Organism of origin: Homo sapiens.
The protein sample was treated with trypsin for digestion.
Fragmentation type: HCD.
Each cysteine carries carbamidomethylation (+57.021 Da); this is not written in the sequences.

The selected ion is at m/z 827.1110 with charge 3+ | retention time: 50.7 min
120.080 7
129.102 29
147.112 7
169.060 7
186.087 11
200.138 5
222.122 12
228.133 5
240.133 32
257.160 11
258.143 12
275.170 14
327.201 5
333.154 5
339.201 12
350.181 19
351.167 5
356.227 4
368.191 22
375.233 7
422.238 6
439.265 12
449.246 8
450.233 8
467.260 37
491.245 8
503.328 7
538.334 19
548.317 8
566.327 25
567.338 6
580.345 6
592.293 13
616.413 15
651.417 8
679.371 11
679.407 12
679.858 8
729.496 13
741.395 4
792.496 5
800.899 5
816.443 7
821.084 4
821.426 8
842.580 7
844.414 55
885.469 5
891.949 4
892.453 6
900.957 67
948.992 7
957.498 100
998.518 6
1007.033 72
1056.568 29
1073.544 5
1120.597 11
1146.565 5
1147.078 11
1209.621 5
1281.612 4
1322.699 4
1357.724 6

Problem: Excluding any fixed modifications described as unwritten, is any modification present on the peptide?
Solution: Yes, namely cyclisation to pyroglutamate on the N-terminus.

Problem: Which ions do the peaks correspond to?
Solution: 147.112: y1, 275.170: y2, 491.245: y4, 592.293: y5, 800.899: y13^2, 844.414: y14^2, 900.957: y15^2, 957.498: y16^2, 1007.033: y17^2, 1056.568: y18^2, 1120.597: y19^2, 240.133: b2, 368.191: b3, 467.260: b4, 566.327: b5, 679.407: b6, 792.496: b7, 129.102: y1-H2O, 257.160: y2-H2O, 258.143: y2-NH3, 891.949: y15-H2O^2, 948.992: y16-NH3^2, 998.518: y17-NH3^2, 222.122: b2-H2O, 350.181: b3-H2O, 351.167: b3-NH3, 449.246: b4-H2O, 450.233: b4-NH3, 548.317: b5-H2O, 439.265: a4, 538.334: a5, 651.417: a6, 821.426: precursor-NH3^3, 200.138: int(QV-CO), 228.133: int(QV), 327.201: int(QVV), 356.227: int(KQV), 120.080: immonium F, 892.453: y15-H2O^2 iso1

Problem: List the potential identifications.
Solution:
#1 (-17.03)-QKQVVILSQDSFYRVLTSEQK (99%)

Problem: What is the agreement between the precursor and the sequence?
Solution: Calculated m/z: 827.1112; error: -0.3 ppm.

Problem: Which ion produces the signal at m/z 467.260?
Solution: For m/z 467.260, the assignment is b4: the first 4 residues (QKQV), charge 1+.

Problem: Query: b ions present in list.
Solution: b2, b3, b4, b5, b6 and b7.

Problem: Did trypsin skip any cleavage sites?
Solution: missed=2; after K2 and R14.